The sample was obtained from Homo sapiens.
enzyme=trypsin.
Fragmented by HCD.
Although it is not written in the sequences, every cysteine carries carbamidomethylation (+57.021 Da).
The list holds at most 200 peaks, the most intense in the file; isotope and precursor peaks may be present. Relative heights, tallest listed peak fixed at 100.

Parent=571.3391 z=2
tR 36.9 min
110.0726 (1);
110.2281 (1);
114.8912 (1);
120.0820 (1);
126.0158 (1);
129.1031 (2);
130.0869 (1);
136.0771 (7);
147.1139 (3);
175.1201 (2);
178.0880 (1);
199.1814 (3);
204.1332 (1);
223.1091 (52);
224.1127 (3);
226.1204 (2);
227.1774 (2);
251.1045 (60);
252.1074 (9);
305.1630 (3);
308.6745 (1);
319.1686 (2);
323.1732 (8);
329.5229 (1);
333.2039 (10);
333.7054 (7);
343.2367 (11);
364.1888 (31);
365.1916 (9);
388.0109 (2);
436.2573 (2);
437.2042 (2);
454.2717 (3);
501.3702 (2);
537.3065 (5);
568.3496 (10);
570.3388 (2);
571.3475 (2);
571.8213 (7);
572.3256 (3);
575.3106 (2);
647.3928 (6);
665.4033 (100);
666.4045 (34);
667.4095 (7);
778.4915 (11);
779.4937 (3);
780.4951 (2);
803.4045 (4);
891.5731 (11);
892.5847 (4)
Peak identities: y6 = 665.4033 | b2 = 251.1045 | a2 = 223.1091 | y6 iso1 = 666.4045 | b3 = 364.1888 | y3 = 343.2367 | y8 = 891.5731 | y7 = 778.4915 | y5 = 568.3496 | y6^2 = 333.2039 | b3 iso1 = 365.1916 | b2 iso1 = 252.1074 | internal PPQ = 323.1732 | immonium Y = 136.0771 | y6 iso2 = 667.4095 | y6^2 iso1 = 333.7054 | internal LL-28 = 199.1814 | y4-17 = 454.2717 | a2 iso1 = 224.1127 | y1 = 147.1139 | y7 iso1 = 779.4937 | y7 iso2 = 780.4951 | internal LL = 227.1774 | y1-18 = 129.1031 | internal LPPQ = 436.2573 | internal PQ = 226.1204 | y1-17 = 130.0869
Interpretation: SYLLPPQPVK (prob. 99%)
Mods: none
Molecular formula: C55H88N12O14
Calculated mass: 1140.6543 Da
Mass error: +8.2 ppm
Share of listed intensity explained: 88%
Species: Homo sapiens